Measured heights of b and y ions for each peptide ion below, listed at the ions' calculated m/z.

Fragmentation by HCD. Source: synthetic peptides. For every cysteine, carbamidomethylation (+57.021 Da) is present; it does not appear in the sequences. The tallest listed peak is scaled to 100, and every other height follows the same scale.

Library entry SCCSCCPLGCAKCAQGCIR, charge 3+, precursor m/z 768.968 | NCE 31
175.119 Th, 12 y1
248.070 Th, 58 b2
408.101 Th, 18 b3
496.742 Th, 8 y8^2
505.255 Th, 11 y4
612.276 Th, 10 y10^2
633.314 Th, 13 y5
640.786 Th, 29 y11^2
655.163 Th, 4 b5
697.328 Th, 16 y12^2
704.351 Th, 15 y6
745.855 Th, 100 y13^2
825.870 Th, 46 y14^2
864.381 Th, 34 y7
905.886 Th, 32 y15^2
949.402 Th, 63 y16^2
992.476 Th, 10 y8
1029.417 Th, 77 y17^2
1063.514 Th, 9 y9
1223.544 Th, 5 y10
1280.566 Th, 17 y11
1393.650 Th, 4 y12
1490.703 Th, 15 y13

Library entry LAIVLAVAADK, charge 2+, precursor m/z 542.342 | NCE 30
147.113 Th, 43 y1
185.128 Th, 69 b2
262.140 Th, 11 y2
298.213 Th, 48 b3
333.177 Th, 10 y3
393.740 Th, 3 y8^2
397.281 Th, 25 b4
404.214 Th, 18 y4
450.282 Th, 6 y9^2
503.282 Th, 26 y5
574.320 Th, 52 y6
687.404 Th, 100 y7
786.472 Th, 79 y8
899.556 Th, 41 y9
970.593 Th, 17 y10

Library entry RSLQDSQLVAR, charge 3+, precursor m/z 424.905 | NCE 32
175.119 Th, 32 y1
229.658 Th, 2 y4^2
243.145 Th, 8 b4^2
244.140 Th, 12 b2
246.156 Th, 33 y2
300.659 Th, 4 b5^2
344.175 Th, 3 b6^2
345.224 Th, 82 y3
357.224 Th, 56 b3
458.309 Th, 100 y4
485.283 Th, 44 b4
586.367 Th, 34 y5
600.310 Th, 80 b5
673.399 Th, 12 y6
687.342 Th, 22 b6
788.426 Th, 14 y7
815.401 Th, 25 b7
928.485 Th, 3 b8

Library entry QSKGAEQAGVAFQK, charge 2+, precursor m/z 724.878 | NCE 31
147.113 Th, 41 y1
216.098 Th, 12 b2
275.171 Th, 46 y2
401.214 Th, 8 b4
422.240 Th, 58 y3
472.251 Th, 9 b5
478.743 Th, 12 b10^2
493.277 Th, 77 y4
514.262 Th, 11 b11^2
592.345 Th, 10 y5
601.294 Th, 13 b6
617.333 Th, 66 y12^2
649.367 Th, 43 y6
651.826 Th, 13 b13^2
660.849 Th, 20 y13^2
720.404 Th, 44 y7
848.462 Th, 20 y8
857.411 Th, 10 b9
956.480 Th, 12 b10
977.505 Th, 32 y9
1027.517 Th, 12 b11
1048.542 Th, 21 y10
1105.564 Th, 100 y11
1174.585 Th, 10 b12
1233.659 Th, 13 y12

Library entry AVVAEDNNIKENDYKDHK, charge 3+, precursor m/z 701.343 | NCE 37
147.113 Th, 9 y1
171.113 Th, 100 b2
270.181 Th, 23 b3
284.172 Th, 48 y2
399.199 Th, 14 y3
527.294 Th, 5 y4
588.786 Th, 3 y9^2
690.357 Th, 16 y5
702.349 Th, 6 y11^2
759.371 Th, 6 y12^2
805.384 Th, 5 y6
816.884 Th, 8 y13^2
881.406 Th, 9 y14^2
916.924 Th, 20 y15^2
919.427 Th, 9 y7
966.458 Th, 9 y16^2
1048.469 Th, 20 y8
1176.564 Th, 24 y9

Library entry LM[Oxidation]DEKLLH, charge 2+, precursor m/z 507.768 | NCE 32
156.077 Th, 100 y1
261.127 Th, 17 b2
269.161 Th, 21 y2
376.154 Th, 7 b3
377.708 Th, 4 y6^2
382.245 Th, 12 y3
451.226 Th, 44 y7^2
505.196 Th, 5 b4
510.340 Th, 11 y4
633.291 Th, 11 b5
639.382 Th, 13 y5
746.375 Th, 22 b6
754.409 Th, 57 y6
859.459 Th, 12 b7
901.445 Th, 15 y7

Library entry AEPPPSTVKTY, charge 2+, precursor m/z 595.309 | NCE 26
201.087 Th, 3 b2
283.129 Th, 2 y2
398.216 Th, 2 y7^2
446.742 Th, 5 y8^2
495.269 Th, 100 y9^2
795.425 Th, 3 y7
892.477 Th, 4 y8
989.530 Th, 7 y9

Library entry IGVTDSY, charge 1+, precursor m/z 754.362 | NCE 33
171.113 Th, 67 b2
182.081 Th, 30 y1
269.113 Th, 100 y2
270.181 Th, 60 b3
371.229 Th, 33 b4
384.140 Th, 7 y3
485.188 Th, 17 y4
573.288 Th, 7 b6

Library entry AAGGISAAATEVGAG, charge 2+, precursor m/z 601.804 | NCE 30
143.081 Th, 32 b2
147.076 Th, 93 y2
200.103 Th, 16 b3
204.098 Th, 73 y3
257.124 Th, 45 b4
303.166 Th, 64 y4
370.208 Th, 55 b5
457.241 Th, 16 b6
528.278 Th, 51 b7
533.257 Th, 19 y6
599.315 Th, 46 b8
670.352 Th, 49 b9
771.400 Th, 26 b10
900.442 Th, 100 b11
999.511 Th, 24 b12
1003.505 Th, 14 y12
1056.532 Th, 30 b13

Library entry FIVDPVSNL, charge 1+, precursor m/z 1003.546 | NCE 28
261.160 Th, 22 b2
333.177 Th, 11 y3
360.228 Th, 4 b3
475.255 Th, 26 b4
529.298 Th, 100 y5
572.308 Th, 17 b5
644.325 Th, 25 y6
671.376 Th, 22 b6
743.393 Th, 2 y7
758.408 Th, 10 b7
872.451 Th, 7 b8

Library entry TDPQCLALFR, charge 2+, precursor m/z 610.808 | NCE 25
175.119 Th, 1 y1
217.082 Th, 4 b2
322.187 Th, 2 y2
435.271 Th, 2 y3
502.771 Th, 100 y8^2
506.309 Th, 3 y4
560.284 Th, 2 y9^2
619.393 Th, 2 y5
779.423 Th, 6 y6
907.482 Th, 2 y7
1004.535 Th, 6 y8